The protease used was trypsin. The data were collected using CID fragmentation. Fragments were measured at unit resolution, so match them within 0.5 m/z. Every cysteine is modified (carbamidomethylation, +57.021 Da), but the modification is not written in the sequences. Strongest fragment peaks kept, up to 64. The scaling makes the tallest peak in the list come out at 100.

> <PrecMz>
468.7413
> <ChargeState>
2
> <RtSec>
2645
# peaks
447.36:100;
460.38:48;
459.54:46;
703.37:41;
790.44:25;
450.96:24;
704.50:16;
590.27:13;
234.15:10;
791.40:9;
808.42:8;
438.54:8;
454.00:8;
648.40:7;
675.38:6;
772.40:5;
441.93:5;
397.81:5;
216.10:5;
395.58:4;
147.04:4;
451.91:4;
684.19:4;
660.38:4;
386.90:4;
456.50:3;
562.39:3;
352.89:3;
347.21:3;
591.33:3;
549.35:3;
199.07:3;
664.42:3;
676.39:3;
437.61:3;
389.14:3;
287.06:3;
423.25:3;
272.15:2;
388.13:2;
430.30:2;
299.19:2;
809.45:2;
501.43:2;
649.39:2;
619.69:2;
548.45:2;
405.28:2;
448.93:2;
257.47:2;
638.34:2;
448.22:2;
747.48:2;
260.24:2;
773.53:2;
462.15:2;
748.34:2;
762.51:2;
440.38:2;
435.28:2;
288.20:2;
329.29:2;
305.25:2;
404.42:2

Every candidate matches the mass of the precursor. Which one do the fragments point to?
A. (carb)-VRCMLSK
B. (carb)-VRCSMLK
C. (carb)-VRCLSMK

Answer: A, (carb)-VRCMLSK.

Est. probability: 90%
Interpreted peaks: 459.54 [p-H2O 2+], 703.37 [b5], 790.44 [b6], 704.50 [b5 isotope], 590.27 [b4], 234.15 [y2], 791.40 [b6 isotope], 675.38 [a5], 772.40 [b6-H2O], 147.04 [y1], 347.21 [y3], 591.33 [b4 isotope], 299.19 [b2], 638.34 [y5], 773.53 [b6-H2O isotope]